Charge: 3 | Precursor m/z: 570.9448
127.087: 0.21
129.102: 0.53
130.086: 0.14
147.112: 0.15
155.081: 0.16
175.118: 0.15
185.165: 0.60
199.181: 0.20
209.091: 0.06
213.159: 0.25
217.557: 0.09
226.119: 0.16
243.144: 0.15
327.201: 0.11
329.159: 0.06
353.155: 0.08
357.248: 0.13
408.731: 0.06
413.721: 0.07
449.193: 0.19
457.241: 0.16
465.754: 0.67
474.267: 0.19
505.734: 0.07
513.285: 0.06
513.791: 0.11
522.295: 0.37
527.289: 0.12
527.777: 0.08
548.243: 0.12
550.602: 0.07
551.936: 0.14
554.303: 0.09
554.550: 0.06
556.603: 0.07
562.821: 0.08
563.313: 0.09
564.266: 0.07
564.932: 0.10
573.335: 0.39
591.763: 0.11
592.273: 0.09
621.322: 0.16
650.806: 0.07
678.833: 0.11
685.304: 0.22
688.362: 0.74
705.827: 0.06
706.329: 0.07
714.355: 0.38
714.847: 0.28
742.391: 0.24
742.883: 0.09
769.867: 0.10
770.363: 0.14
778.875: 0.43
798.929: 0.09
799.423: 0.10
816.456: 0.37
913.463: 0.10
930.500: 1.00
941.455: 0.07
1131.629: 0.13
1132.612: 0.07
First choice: GPEADSEWRRGPPEK
Confidence: confident, 99%
Mods: none | Mass error: +0.2 ppm | Explained intensity: 23% | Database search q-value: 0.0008 | From protein: Eukaryotic translation initiation factor 3 subunit A (Eif3a, P23116) | Species: Mus musculus | Neutral mass: 1709.813 Da | Order not fixed by the main ion series: S6-E7, W8-E14
Marked peaks:
mz,ion
147.112,y1+
513.285,y8++
621.322,y10++
678.833,y11++
714.355,y12++
778.875,y13++
551.936,y14+++
155.081,b2+
129.102,y1-H2O+
130.086,y1-NH3+
769.867,y13-H2O++
770.363,y13-NH3++
127.087,a2+

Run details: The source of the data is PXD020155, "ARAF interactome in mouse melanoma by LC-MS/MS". The sample is from Mus musculus. Experimental condition: strain: NRAS-mutated mouse melanoma cells; material: cultured melanoma cells; medium: HAM F-12 with 10% fetal bovine serum; extract: anti-ARAF immunoprecipitation, on-bead tryptic digest. Peptides were produced with trypsin as the protease. Data were collected with HCD fragmentation on Q Exactive HF-X.